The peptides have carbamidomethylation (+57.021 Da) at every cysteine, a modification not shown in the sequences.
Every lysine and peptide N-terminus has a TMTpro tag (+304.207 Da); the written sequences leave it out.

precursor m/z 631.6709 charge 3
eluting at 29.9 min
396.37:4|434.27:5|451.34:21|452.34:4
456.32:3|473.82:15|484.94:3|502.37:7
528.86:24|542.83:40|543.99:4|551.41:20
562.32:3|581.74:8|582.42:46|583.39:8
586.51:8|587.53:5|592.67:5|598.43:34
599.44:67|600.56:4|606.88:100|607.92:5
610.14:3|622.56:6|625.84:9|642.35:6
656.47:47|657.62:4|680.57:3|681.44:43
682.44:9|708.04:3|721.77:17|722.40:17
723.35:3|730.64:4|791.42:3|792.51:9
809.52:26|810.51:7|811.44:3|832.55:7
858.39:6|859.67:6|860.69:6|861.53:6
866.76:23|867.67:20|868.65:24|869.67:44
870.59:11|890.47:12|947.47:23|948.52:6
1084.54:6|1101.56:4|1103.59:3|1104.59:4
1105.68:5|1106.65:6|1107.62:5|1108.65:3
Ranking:
  EQCPAGHQVMK, 0.99
Modifications: only the fixed ones
Elemental formula: C68[13C]14H135N19[15N]4O23S2
Calculated monoisotopic mass: 1891.9894 Da
Backbone bonds with an ion: 9 of 10
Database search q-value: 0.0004
Source protein: Endonuclease 8-like 2 (NEIL2, Q969S2)
Protein's organism: Homo sapiens
Marked peaks:
396.37:4 = unassigned|434.27:5 = b1|451.34:21 = y1|452.34:4 = y1 13C
456.32:3 = unassigned|473.82:15 = y5++|484.94:3 = unassigned|502.37:7 = y6++
528.86:24 = unassigned|542.83:40 = b7++|543.99:4 = unassigned|551.41:20 = unassigned
562.32:3 = b2|581.74:8 = unassigned|582.42:46 = y2|583.39:8 = y2 13C
586.51:8 = y8++|587.53:5 = unassigned|592.67:5 = unassigned|598.43:34 = unassigned
599.44:67 = unassigned|600.56:4 = unassigned|606.88:100 = b8++|607.92:5 = unassigned
610.14:3 = unassigned|622.56:6 = unassigned|625.84:9 = parent-H2O+++|642.35:6 = unassigned
656.47:47 = b9++|657.62:4 = unassigned|680.57:3 = unassigned|681.44:43 = y3
682.44:9 = y3 13C|708.04:3 = unassigned|721.77:17 = unassigned|722.40:17 = b3
723.35:3 = b3 13C|730.64:4 = unassigned|791.42:3 = unassigned|792.51:9 = y4-NH3
809.52:26 = y4|810.51:7 = y4 13C|811.44:3 = unassigned|832.55:7 = unassigned
858.39:6 = unassigned|859.67:6 = unassigned|860.69:6 = unassigned|861.53:6 = unassigned
866.76:23 = unassigned|867.67:20 = unassigned|868.65:24 = unassigned|869.67:44 = unassigned
870.59:11 = unassigned|890.47:12 = b5|947.47:23 = b6|948.52:6 = b6 13C
1084.54:6 = b7|1101.56:4 = unassigned|1103.59:3 = unassigned|1104.59:4 = unassigned
1105.68:5 = unassigned|1106.65:6 = unassigned|1107.62:5 = unassigned|1108.65:3 = unassigned

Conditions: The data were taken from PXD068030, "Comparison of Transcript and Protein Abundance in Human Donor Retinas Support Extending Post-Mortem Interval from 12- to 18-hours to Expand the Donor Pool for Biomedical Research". Origin (species): Homo sapiens. Protein cleavage by trypsin. Instrument used: Orbitrap Eclipse. Fragmentation used: CID. Fragment tolerance: 0.5 m/z.